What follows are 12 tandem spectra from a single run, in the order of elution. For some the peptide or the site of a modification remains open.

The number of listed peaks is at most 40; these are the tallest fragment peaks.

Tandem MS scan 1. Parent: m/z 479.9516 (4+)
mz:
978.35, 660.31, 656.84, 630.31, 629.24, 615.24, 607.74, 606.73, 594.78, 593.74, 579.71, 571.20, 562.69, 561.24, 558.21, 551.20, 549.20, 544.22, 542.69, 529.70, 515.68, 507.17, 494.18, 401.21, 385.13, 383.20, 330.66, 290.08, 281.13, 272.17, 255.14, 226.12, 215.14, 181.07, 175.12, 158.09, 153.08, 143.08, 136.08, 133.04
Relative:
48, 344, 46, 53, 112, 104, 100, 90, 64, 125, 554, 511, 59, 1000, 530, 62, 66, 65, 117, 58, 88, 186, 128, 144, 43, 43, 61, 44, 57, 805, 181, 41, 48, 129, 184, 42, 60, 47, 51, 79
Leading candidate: (+43.01)-HNC(+57.02)GHHEDAGVVC(+57.02)EPR
Estimated confidence: fairly confident
Formula: C75H113N29O27S2 | Bond coverage: 9 of 15 | Neutral mass: 1915.777 Da
Marked peaks:
- y1 +R, 175.12
- y2 +P, 272.17
- y3 +E, 401.21
- y4 +C(+57.02), 561.24
- y4(2+), 281.13
- y5 +V, 660.31
- y5(2+), 330.66
- b1 +(+43.01)-H, 181.07
- b8(2+), 515.68
- b9(2+) +A, 551.20
- b10(2+) +G, 579.71
- b11(2+) +V, 629.24
- y1-NH3, 158.09
- y2-NH3, 255.14
- y3-H2O, 383.20
- y4-NH3, 544.22
- b6-NH3(2+), 385.13
- b8-NH3(2+), 507.17
- b9-NH3(2+), 542.69
- b10-NH3(2+), 571.20
- a1, 153.08
- internal C(+57.02)E, 290.08
- imm C(cam), 133.04

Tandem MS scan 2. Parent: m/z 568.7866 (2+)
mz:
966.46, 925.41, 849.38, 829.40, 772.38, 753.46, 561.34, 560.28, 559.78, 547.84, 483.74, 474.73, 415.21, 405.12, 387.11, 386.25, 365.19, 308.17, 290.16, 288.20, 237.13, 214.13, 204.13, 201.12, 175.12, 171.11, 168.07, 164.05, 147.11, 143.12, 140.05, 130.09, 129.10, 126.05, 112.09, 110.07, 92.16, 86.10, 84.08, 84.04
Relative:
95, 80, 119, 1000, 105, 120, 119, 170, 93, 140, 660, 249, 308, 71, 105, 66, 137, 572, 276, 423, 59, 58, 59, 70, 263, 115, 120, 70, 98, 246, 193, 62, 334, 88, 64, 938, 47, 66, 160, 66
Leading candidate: AVHPE(+57.02)EELR
Estimated confidence: doubtful
Lower-ranked matches: AVHPEE(+57.02)ELR [doubtful]; AVHPEEE(+57.02)LR [doubtful]
The peaks do not settle the modification site.
Neutral mass: 1135.559 Da
Marked peaks (first sequence):
- y1 +R, 175.12
- y2 +L, 288.20
- y6, 829.40
- y6(2+), 415.21
- y7 +H, 966.46
- y7(2+), 483.74
- b2 +AV, 171.11
- b3 +H, 308.17
- b7, 849.38
- y7-H2O(2+), 474.73
- b3-H2O, 290.16
- a2, 143.12
- precursor-H2O(2+), 559.78
- precursor-NH3(2+), 560.28
- internal VH, 237.13
- imm E-H2O, 84.04
- imm L/I, 86.10
- imm H, 110.07
- imm R-NH3, 112.09

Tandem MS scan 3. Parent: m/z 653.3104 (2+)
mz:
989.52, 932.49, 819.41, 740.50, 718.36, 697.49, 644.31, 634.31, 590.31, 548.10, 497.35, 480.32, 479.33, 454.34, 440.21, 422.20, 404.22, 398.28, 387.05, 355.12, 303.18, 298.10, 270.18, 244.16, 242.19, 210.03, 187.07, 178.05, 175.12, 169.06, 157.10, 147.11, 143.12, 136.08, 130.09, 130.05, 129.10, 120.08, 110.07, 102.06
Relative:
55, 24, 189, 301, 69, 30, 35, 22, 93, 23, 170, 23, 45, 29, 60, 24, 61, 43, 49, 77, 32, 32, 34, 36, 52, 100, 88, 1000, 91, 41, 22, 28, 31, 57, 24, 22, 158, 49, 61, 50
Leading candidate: EGEGITQWTQR isolated at M+1
Estimated confidence: fairly confident
Formula: C55H85N17O20 | Bond coverage: 9 of 10 | Neutral mass: 1304.606 Da (M+1 peak)
Marked peaks:
- y1 +R, 175.12
- y2 +Q, 303.18
- y3 +T, 404.22
- y4 +W, 590.31
- y5 +Q, 718.36
- y6 +T, 819.41
- y7 +I, 932.49
- y8 +G, 989.52
- b2 +EG, 187.07
- b2-H2O, 169.06
- b3-H2O, 298.10
- b4-H2O, 355.12
- a1, 102.06
- precursor-NH3(2+), 644.31

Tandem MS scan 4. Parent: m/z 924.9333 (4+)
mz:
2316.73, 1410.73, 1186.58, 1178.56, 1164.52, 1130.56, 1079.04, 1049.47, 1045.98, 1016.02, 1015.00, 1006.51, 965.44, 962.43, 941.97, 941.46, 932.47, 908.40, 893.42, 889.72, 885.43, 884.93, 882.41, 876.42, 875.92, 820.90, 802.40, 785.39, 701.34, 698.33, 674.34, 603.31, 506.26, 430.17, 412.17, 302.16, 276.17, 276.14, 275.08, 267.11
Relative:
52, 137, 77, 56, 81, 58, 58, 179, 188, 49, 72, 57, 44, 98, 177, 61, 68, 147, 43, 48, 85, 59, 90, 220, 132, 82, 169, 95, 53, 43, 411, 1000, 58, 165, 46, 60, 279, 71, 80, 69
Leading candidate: EADEKKPEELKDEVQIFQTNC(+57.02)NSC(+57.02)QAPTETR isolated at M+2
Estimated confidence: fairly confident
Formula: C152H244N44O59S2 | Bond coverage: 14 of 30 | Neutral mass: 3695.704 Da (M+2 peak)
Marked peaks:
- y2 +TR, 276.17
- y4 +TE, 506.26
- y5 +P, 603.31
- y5(2+), 302.16
- y6 +A, 674.34
- y7 +Q, 802.40
- y8 +C(+57.02), 962.43
- y9 +S, 1049.47
- b6, 701.34
- b14(2+), 820.90
- b15(2+) +Q, 884.93
- b16(2+) +I, 941.46
- b17(2+) +F, 1015.00
- b18(2+) +Q, 1079.04
- b20(2+) +TN, 1186.58
- y7-NH3, 785.39
- b12-NH3(2+), 698.33
- b15-H2O(2+), 875.92
- b15-NH3(2+), 876.42
- b16-H2O(2+), 932.47
- internal NC(+57.02), 275.08
- internal FQ, 276.14
- b15(2+) M+1, 885.43

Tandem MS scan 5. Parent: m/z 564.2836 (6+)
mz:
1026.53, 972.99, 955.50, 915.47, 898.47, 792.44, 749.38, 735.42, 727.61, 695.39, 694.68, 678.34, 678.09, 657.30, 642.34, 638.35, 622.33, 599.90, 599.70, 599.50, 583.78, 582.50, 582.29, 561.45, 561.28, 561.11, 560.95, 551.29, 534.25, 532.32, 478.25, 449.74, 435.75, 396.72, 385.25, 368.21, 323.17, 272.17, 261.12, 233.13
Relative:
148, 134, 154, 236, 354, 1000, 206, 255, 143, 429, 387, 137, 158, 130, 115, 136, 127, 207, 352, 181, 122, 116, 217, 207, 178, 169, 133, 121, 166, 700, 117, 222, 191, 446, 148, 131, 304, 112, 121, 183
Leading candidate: QGTVSPTHYNVIHDTTGLRPDHWQQLSYK isolated at M+2
Estimated confidence: tentative
Neutral mass: 3379.658 Da (M+2 peak)
Marked peaks:
- y5, 638.35
- y15(2+), 915.47
- y16(2+) +D, 972.99
- y17(3+) +H, 694.68
- y6-NH3, 749.38
- b10-H2O(2+), 534.25
- b11-H2O(2+), 583.78
- precursor-H2O(6+), 560.95
- precursor-NH3(6+), 561.11
- precursor-NH3(6+) M+1, 561.28
- precursor-NH3(6+) M+2, 561.45

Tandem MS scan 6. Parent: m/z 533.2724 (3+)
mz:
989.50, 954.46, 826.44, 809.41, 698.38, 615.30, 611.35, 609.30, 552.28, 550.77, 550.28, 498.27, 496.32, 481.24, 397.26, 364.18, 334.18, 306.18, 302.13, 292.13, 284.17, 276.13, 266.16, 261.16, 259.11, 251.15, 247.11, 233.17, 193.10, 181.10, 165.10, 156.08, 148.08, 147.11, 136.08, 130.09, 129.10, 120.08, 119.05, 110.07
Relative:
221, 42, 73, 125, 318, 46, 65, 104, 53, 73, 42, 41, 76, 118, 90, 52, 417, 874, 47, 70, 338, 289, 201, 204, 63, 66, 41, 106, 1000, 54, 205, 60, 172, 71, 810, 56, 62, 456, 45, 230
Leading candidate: (+57.02)-YIFQYQSDVIHK
Estimated confidence: leaning
Neutral mass: 1596.795 Da
Marked peaks:
- y1 +K, 147.11
- y2 +H, 284.17
- y3 +I, 397.26
- y4 +V, 496.32
- y5 +D, 611.35
- y5(2+), 306.18
- y6 +S, 698.38
- y7 +Q, 826.44
- y8 +Y, 989.50
- b2 +(+57.02)-YI, 334.18
- b3 +F, 481.24
- b4 +Q, 609.30
- y1-H2O, 129.10
- y1-NH3, 130.09
- y2-H2O, 266.16
- y7-NH3, 809.41
- y9-H2O(2+), 550.28
- y9-NH3(2+), 550.77
- a1, 193.10
- internal IF-CO, 233.17
- internal IH, 251.15
- internal IF, 261.16
- internal FQ, 276.13
- internal QY, 292.13
- internal SDV, 302.13
- imm H, 110.07
- imm F, 120.08
- imm Y, 136.08

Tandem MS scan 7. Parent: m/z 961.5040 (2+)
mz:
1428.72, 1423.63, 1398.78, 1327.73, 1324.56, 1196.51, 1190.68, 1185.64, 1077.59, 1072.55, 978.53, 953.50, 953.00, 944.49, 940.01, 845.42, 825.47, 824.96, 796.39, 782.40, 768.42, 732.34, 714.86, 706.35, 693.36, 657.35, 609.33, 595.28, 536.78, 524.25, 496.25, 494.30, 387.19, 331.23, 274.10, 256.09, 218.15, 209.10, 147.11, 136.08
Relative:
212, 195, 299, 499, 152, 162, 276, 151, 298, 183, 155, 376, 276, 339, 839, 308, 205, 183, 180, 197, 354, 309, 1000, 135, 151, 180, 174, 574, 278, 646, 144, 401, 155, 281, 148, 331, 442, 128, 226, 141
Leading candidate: (+43.01)-TEIHAHLVQLQDYLAK
Estimated confidence: leaning
Neutral mass: 1920.993 Da
Marked peaks:
- y1 +K, 147.11
- y2 +A, 218.15
- y3 +L, 331.23
- y4 +Y, 494.30
- y5 +D, 609.33
- y8 +QLQ, 978.53
- y9 +V, 1077.59
- y10 +L, 1190.68
- y11 +H, 1327.73
- y12 +A, 1398.78
- y13(2+) +H, 768.42
- y14(2+) +I, 824.96
- b2 +(+43.01)-TE, 274.10
- b3 +I, 387.19
- b4 +H, 524.25
- b5 +A, 595.28
- b6 +H, 732.34
- b7 +L, 845.42
- b8 +V, 944.49
- b9 +Q, 1072.55
- b9(2+), 536.78
- b10 +L, 1185.64
- b11(2+) +Q, 657.35
- b12 +D, 1428.72
- b12(2+), 714.86
- b13(2+) +Y, 796.39
- b2-H2O, 256.09
- b12-NH3(2+), 706.35
- a4, 496.25
- precursor-NH3(2+), 953.00
- internal HA, 209.10
- imm Y, 136.08
- precursor-NH3(2+) M+1, 953.50

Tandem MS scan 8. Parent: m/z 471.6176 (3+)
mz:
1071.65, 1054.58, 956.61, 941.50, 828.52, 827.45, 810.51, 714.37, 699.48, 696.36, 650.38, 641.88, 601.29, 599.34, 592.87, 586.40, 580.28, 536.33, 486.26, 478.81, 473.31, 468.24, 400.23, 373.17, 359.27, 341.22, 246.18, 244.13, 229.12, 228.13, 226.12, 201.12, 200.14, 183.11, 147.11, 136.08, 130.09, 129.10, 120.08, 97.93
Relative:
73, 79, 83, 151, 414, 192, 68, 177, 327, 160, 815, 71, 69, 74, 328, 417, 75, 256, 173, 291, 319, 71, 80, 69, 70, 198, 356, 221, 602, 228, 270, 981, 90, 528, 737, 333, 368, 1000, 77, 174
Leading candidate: LDLDKEIINLVK
Estimated confidence: leaning
Neutral mass: 1411.831 Da
Marked peaks:
- y1 +K, 147.11
- y2 +V, 246.18
- y3 +L, 359.27
- y4 +N, 473.31
- y5 +I, 586.40
- y6 +I, 699.48
- y7 +E, 828.52
- y8(2+) +K, 478.81
- y9 +D, 1071.65
- y9(2+), 536.33
- y10(2+) +L, 592.87
- y11(2+) +D, 650.38
- b2 +LD, 229.12
- b6, 714.37
- b7 +I, 827.45
- b9 +IN, 1054.58
- y1-H2O, 129.10
- y1-NH3, 130.09
- y7-H2O, 810.51
- b6-H2O, 696.36
- a2, 201.12
- internal IN-CO, 200.14
- internal IN, 228.13
- internal DK, 244.13
- internal IIN, 341.22
- internal DKE, 373.17
- internal LDKE, 486.26

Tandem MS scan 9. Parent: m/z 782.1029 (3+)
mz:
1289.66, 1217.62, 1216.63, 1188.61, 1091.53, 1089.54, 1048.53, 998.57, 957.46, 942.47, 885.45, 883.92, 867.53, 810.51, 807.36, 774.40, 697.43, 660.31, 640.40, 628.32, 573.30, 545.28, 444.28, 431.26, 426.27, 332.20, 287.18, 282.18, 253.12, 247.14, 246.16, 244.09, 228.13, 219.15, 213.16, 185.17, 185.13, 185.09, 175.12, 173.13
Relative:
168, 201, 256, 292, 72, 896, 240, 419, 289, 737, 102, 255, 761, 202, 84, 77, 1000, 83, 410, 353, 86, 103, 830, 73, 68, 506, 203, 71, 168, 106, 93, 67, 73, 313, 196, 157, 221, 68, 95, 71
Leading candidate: LVSYSINGVDPAIM(+15.99)GIGPVPSIK isolated at M+1
Estimated confidence: tentative
Lower-ranked matches: LVSYSINGVDP(+15.99)AIMGIGPVPSIK isolated at M+1 [tentative]
The peaks do not settle the modification site.
Neutral mass: 2343.287 Da (M+1 peak)
Marked peaks (first sequence):
- y4, 444.28
- y6 +PV, 640.40
- y7 +G, 697.43
- y8 +I, 810.51
- y9 +G, 867.53
- b2 +LV, 213.16
- b10, 1048.53
- b12 +PA, 1216.63
- y4-H2O, 426.27
- b3-H2O, 282.18
- a2, 185.17
- internal PS, 185.09
- internal AI, 185.13
- internal IN, 228.13

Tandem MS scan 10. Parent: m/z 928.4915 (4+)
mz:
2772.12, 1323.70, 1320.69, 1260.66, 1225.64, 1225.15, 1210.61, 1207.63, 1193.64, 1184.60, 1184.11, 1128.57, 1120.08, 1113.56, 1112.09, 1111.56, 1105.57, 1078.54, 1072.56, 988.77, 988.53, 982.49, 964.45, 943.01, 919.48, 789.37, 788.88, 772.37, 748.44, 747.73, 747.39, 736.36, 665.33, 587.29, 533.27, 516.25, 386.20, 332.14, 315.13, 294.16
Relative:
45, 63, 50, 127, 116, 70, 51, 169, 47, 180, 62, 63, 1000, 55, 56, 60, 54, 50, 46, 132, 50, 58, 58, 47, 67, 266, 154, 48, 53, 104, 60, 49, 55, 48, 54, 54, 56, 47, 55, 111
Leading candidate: SFANLASIALTGNPIPGNSPVADKDLTSENVINQIK isolated at M+2
Estimated confidence: tentative
Neutral mass: 3709.937 Da (M+2 peak)
Marked peaks:
- y21(2+), 1120.08
- y23(2+) +PI, 1225.15
- b5, 533.27
- b10, 988.53
- b13 +TGN, 1260.66
- y10-NH3, 1128.57
- y21-NH3(2+), 1111.56
- b5-NH3, 516.25
- b6-NH3, 587.29
- b11-NH3, 1072.56
- internal NLAS, 386.20

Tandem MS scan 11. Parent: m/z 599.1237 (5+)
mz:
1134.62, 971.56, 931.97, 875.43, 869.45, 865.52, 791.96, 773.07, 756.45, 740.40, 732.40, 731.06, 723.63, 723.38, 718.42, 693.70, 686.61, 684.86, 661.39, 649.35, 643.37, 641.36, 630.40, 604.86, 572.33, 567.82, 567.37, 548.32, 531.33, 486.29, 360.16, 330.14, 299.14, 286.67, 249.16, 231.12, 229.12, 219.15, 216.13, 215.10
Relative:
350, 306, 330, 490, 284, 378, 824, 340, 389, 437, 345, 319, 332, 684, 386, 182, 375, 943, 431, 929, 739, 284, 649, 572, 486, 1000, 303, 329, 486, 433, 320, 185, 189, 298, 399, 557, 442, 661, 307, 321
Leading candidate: SNQVASLVISKLSYMAYYNNLVLKDR isolated at M+2
Estimated confidence: fairly confident
Formula: C134H217N35O40S | Bond coverage: 10 of 25 | Neutral mass: 2990.582 Da (M+2 peak)
Marked peaks:
- y4, 531.33
- y5 +V, 630.40
- y8 +NNL, 971.56
- y8(2+), 486.29
- y9 +Y, 1134.62
- y9(2+), 567.82
- y10(2+) +Y, 649.35
- y11(2+) +A, 684.86
- y14(2+) +SYM, 875.43
- y15(2+) +L, 931.97
- y18(3+) +ISK, 731.06
- b3 +SNQ, 330.14

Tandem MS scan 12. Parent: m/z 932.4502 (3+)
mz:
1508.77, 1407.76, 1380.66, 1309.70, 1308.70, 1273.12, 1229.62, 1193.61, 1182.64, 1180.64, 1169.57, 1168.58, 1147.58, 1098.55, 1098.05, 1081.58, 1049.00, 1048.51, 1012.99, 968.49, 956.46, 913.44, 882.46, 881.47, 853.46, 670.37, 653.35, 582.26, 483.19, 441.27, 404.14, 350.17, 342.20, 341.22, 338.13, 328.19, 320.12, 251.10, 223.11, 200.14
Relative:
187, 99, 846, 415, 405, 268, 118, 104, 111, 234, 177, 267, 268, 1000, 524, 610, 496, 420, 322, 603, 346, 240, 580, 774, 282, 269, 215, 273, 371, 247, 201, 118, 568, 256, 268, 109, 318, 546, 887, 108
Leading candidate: SYSYVVALSSNDKPDWESLMYLAR isolated at M+1
Estimated confidence: confident
Formula: C126H188N30O40S | Bond coverage: 12 of 23 | Neutral mass: 2794.329 Da (M+1 peak)
Marked peaks:
- y5, 653.35
- y7 +SL, 853.46
- y9 +WE, 1168.58
- y11 +PD, 1380.66
- y12 +K, 1508.77
- y16(2+), 956.46
- y17(2+) +L, 1012.99
- y18(2+) +A, 1048.51
- y19(2+) +V, 1098.05
- y20(2+) +V, 1147.58
- b2 +SY, 251.10
- b3 +S, 338.13
- b3-H2O, 320.12
- b4-H2O, 483.19
- b5-H2O, 582.26
- a2, 223.11
- internal SYV, 350.17
- internal SSND, 404.14
- y19(2+) M+1, 1098.55

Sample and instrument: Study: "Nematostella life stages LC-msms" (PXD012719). Sample: Nematostella vectensis. Proteins were cut into peptides with trypsin. The peptide ions were fragmented by HCD; the mass spectrometer was Q Exactive.